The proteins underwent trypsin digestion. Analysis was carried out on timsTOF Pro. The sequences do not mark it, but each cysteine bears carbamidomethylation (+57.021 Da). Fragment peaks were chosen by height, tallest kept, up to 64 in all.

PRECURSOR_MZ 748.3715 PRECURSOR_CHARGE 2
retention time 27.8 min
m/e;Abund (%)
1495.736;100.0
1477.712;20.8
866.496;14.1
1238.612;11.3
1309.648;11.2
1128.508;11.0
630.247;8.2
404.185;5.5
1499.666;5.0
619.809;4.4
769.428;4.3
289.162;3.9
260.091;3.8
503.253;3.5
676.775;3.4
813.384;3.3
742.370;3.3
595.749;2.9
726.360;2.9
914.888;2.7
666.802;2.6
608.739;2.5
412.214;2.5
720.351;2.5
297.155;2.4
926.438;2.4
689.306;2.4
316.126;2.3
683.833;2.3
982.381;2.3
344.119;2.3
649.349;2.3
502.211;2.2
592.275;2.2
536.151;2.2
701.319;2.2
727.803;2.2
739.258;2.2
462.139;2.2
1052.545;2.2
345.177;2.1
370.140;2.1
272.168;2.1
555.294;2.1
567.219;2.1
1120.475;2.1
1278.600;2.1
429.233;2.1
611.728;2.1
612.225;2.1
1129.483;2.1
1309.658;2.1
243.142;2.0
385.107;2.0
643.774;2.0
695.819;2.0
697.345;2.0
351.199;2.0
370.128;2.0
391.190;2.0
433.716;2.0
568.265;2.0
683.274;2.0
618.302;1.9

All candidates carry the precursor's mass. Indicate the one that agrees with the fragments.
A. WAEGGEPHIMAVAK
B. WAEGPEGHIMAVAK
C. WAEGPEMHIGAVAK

Option A: WAEGGEPHIMAVAK. Compare the matched b and y ions: 9 for A, 7 for B and 6 for C.

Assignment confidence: almost certain
Fragment annotation: 555.29 (y_11²⁺), 612.23 (b_6-H2O), 619.81 (y_12²⁺), 630.25 (b_6), 769.43 (y_7), 866.50 (y_8), 1052.55 (y_10), 1238.61 (y_12), 1278.60 (b_12), 1309.66 (y_13), 1495.74 (precursor)